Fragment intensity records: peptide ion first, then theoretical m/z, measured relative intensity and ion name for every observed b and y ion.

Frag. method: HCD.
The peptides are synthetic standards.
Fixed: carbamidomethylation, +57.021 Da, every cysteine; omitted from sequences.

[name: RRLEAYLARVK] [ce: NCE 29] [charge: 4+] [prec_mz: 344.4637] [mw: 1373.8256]
m/z,I,assignment
147.113,0.210,y1
157.108,0.040,b2++
213.650,0.030,b3++
237.163,0.040,y4++
246.181,0.040,y2
278.172,0.530,b4++
293.705,0.040,y5++
313.690,0.710,b5++
375.237,0.020,y6++
377.224,0.650,b9+++
395.222,1.000,b6++
402.282,0.160,y3
410.247,0.070,b10+++
410.756,0.030,y7++
451.764,0.220,b7++
473.319,0.690,y4
487.283,0.130,b8++
586.404,0.240,y5
626.373,0.060,b5
749.467,0.020,y6
$$$$

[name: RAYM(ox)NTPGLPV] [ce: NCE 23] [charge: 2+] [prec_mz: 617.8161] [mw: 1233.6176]
m/z,I,assignment
215.139,0.960,y2
377.171,0.030,b6++
454.208,0.030,b8++
482.297,0.070,y5
510.750,0.040,b9++
559.277,0.070,b10++
753.335,0.110,b6
907.409,0.090,b8
1020.493,1.000,b9
$$$$

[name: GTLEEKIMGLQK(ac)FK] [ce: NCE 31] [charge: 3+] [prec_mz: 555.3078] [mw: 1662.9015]
m/z,I,assignment
147.113,0.120,y1
159.076,0.210,b2
294.181,0.130,y2
296.676,0.030,y4++
353.218,0.060,y5++
447.249,0.020,y7++
464.287,0.310,y3
530.246,0.060,b5
567.839,0.280,y9++
592.345,0.440,y4
632.360,0.380,y10++
658.341,0.060,b6
696.881,0.630,y11++
705.429,0.140,y5
753.423,0.770,y12++
762.451,1.000,y6
771.425,0.180,b7
893.491,0.930,y7
959.487,0.120,b9
1006.575,0.470,y8
1134.670,0.070,y9
1263.713,0.050,y10
$$$$

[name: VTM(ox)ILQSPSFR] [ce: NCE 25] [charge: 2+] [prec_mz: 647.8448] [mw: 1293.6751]
m/z,I,assignment
175.119,0.050,y1
201.123,0.130,b2
322.187,0.020,y2
348.159,0.470,b3
409.219,0.030,y3
461.243,0.440,b4
506.272,0.470,y4
547.787,0.510,y9++
574.327,0.290,b5
593.304,0.850,y5
598.311,0.310,y10++
702.385,0.120,b6
721.363,1.000,y6
789.417,0.070,b7
834.447,0.780,y7
947.531,0.400,y8
1094.566,0.130,y9
1195.614,0.010,y10
$$$$

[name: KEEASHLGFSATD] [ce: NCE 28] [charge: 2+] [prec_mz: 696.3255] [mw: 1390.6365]
m/z,I,assignment
134.045,0.050,y1
235.092,0.810,y2
258.145,0.080,b2
306.130,0.080,y3
341.661,0.040,b6++
387.187,0.100,b3
393.162,0.140,y4
398.203,0.080,b7++
426.714,0.250,b8++
458.225,0.090,b4
500.248,0.350,b9++
540.230,0.060,y5
543.764,0.650,b10++
545.257,0.080,b5
579.283,0.890,b11++
597.251,0.170,y6
629.807,1.000,b12++
682.315,0.410,b6
710.336,0.180,y7
795.400,0.560,b7
847.394,0.150,y8
852.421,0.180,b8
934.427,0.110,y9
999.489,0.390,b9
1005.464,0.110,y10
1086.521,0.170,b10
1134.506,0.180,y11
1157.559,0.250,b11
1263.549,0.220,y12
$$$$

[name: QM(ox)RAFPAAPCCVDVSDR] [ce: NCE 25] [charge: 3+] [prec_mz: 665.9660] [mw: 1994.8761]
m/z,I,assignment
175.119,0.020,y1
325.658,0.010,b5++
374.184,0.020,b6++
377.178,0.020,y3
409.703,0.110,b7++
425.690,0.010,y7++
445.221,0.210,b8++
476.246,0.030,y4
493.747,0.010,b9++
505.705,0.020,y8++
554.232,1.000,y9++
573.763,0.020,b10++
589.750,0.080,y10++
591.273,0.070,y5
650.308,0.070,b5
653.778,0.010,b11++
673.795,0.050,y12++
690.342,0.040,y6
703.312,0.010,b12++
810.360,0.020,b14++
818.398,0.050,b7
850.372,0.080,y7
889.435,0.470,b8
1010.403,0.040,y8
1107.456,0.240,y9
1178.493,0.010,y10
$$$$

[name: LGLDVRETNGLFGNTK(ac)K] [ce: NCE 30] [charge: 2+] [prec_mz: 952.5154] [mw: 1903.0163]
m/z,I,assignment
147.113,0.110,y1
171.113,0.020,b2
284.197,0.020,b3
317.218,0.330,y2
399.224,0.030,b4
418.266,0.170,y3
532.309,0.040,y4
589.330,0.260,y5
654.393,0.080,b6
658.354,0.010,b12++
703.873,0.050,y12++
736.399,0.200,y6
753.407,1.000,y13++
783.436,0.030,b7
810.921,0.050,y14++
849.483,0.020,y7
867.463,0.070,y15++
879.463,0.050,b16++
884.484,0.050,b8
895.973,0.070,y16++
906.504,0.070,y8
998.527,0.090,b9
1055.548,0.070,b10
1121.595,0.040,y10
1168.632,0.270,b11
1250.638,0.030,y11
1315.700,0.240,b12
1372.722,0.090,b13
1406.739,0.020,y12
1486.765,0.140,b14
1587.812,0.130,b15
$$$$

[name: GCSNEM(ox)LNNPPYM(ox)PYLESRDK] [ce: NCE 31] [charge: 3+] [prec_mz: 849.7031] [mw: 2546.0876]
m/z,I,assignment
147.113,0.030,y1
218.059,0.120,b2
305.091,0.010,b3
419.134,0.020,b4
504.261,0.260,y8++
548.177,0.040,b5
577.779,0.060,y9++
634.315,0.100,y5
659.311,0.020,y10++
695.212,0.010,b6
707.837,0.140,y11++
747.400,0.130,y6
756.364,1.000,y12++
813.385,0.090,y13++
870.406,0.030,y14++
910.463,0.050,y7
926.949,0.080,y15++
1000.466,0.050,y16++
1007.516,0.540,y8
1036.382,0.040,b9
1064.988,0.030,y17++
1122.009,0.020,y18++
1154.551,0.040,y9
1165.525,0.070,y19++
1414.667,0.040,y11
1511.720,0.050,y12
$$$$

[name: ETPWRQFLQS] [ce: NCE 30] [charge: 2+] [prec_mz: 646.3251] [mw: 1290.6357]
m/z,I,assignment
106.050,0.060,y1
231.098,0.220,b2
234.108,0.370,y2
347.193,0.060,y3
473.233,0.100,b7++
529.775,0.070,b8++
531.280,1.000,y8++
593.804,0.050,b9++
778.421,0.110,y6
798.389,0.060,b6
945.458,0.190,b7
964.500,0.090,y7
1058.542,0.460,b8
1061.553,0.710,y8
$$$$